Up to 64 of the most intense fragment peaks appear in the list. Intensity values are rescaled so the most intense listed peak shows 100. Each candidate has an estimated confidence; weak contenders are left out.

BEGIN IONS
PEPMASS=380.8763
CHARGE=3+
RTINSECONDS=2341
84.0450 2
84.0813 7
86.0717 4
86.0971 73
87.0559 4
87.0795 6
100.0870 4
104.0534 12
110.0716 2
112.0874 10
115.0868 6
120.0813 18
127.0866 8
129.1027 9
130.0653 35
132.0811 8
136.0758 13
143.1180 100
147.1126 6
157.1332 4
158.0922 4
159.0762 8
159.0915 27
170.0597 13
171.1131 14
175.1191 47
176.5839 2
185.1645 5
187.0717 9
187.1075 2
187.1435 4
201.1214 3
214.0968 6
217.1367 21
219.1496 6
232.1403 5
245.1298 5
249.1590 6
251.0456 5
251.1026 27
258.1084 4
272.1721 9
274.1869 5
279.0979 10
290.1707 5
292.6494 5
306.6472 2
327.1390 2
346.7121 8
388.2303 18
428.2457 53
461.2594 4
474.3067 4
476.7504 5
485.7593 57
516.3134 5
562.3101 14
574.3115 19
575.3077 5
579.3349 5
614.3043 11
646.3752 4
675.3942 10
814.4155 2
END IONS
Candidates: {"GIDYLTFRR": 0.99}
Modified residues: none
Molecular formula: C52H81N15O14
Calculated monoisotopic mass: 1139.6087 Da
Matched intensity: 58%
Bond coverage: 5 of 8
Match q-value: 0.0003
Precursor neutral mass: 1139.607 Da
Peak assignments:
175.1191: y1 +R
579.3349: y4 +TFR
290.1707: y4++
346.7121: y5++ +L
428.2457: y6++ +Y
485.7593: y7++ +D
171.1131: b2 +GI
158.0922: y1-NH3
461.2594: y3-NH3
562.3101: y4-NH3
675.3942: y5-NH3
476.7504: y7-H2O++
143.1180: a2
251.1026: internal DY-CO
279.0979: internal DY
86.0971: imm. L/I
112.0874: imm. R-NH3
120.0813: imm. F
136.0758: imm. Y

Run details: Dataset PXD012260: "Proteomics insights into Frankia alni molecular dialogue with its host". The sample material stems from Frankia alni ACN14a. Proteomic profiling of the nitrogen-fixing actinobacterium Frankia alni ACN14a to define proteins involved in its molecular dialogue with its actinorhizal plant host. The sample: strain: ACN14a. Proteins were subjected to digestion with trypsin. Acquisition instrument: Q Exactive.